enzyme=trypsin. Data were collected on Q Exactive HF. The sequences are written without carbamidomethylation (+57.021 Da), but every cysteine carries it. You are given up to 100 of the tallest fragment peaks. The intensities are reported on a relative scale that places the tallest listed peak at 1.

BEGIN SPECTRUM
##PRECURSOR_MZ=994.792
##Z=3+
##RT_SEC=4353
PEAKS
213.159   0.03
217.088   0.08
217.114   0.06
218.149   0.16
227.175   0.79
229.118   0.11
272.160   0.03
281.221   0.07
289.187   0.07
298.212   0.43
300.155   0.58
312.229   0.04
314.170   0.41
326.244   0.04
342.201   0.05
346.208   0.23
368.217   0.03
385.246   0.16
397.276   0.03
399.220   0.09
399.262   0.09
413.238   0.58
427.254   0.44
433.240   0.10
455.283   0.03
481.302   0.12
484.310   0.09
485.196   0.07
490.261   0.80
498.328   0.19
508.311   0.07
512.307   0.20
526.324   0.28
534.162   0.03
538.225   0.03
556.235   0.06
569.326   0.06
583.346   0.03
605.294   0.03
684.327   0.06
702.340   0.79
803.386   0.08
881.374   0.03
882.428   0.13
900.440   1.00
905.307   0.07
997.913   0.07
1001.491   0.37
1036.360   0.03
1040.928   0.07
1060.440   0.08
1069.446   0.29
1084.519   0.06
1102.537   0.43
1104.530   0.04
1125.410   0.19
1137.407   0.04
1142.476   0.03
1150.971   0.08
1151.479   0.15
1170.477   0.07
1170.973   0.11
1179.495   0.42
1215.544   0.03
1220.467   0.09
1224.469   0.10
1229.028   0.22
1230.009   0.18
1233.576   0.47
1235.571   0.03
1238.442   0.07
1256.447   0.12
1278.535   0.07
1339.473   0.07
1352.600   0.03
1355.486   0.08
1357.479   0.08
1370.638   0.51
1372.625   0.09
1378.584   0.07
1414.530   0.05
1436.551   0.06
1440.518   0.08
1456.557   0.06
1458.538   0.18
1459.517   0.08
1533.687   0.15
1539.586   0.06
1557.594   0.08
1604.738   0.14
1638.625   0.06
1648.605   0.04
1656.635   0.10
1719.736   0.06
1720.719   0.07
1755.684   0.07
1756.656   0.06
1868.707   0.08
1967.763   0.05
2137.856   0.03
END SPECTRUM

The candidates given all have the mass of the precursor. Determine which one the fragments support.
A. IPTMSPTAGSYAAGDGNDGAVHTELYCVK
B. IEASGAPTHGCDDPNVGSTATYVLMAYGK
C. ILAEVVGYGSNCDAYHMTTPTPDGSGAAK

ILAEVVGYGSNCDAYHMTTPTPDGSGAAK, labeled C.

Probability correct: 99%
Fragment matches:
  218.149 y2
  227.175 b2
  229.118 EV internal
  272.160 y3-NH3
  289.187 y3
  298.212 b3
  300.155 AEV internal
  314.170 LAE internal
  346.208 y4
  399.220 AEVV internal
  399.262 a4
  413.238 LAEV internal
  427.254 b4
  433.240 y5
  485.196 PDGSGA internal
  490.261 y6
  498.328 a5
  508.311 b5-H2O
  526.324 b5
  605.294 y7
  684.327 y8-H2O
  702.340 y8
  803.386 y9
  882.428 y10-H2O
  900.440 y10
  1001.491 y11
  1040.928 y20²⁺
  1060.440 y21-H2O²⁺
  1069.446 y21²⁺
  1084.519 y12-H2O
  1102.537 y12
  1142.476 y22-NH3²⁺
  1150.971 y22²⁺
  1151.479 y22²⁺ M+1
  1170.477 y23-H2O²⁺
  1170.973 y23-NH3²⁺
  1179.495 y23²⁺
  1229.028 y24²⁺
  1233.576 y13
  1370.638 y14
  1378.584 y27²⁺
  1533.687 y15
  1604.738 y16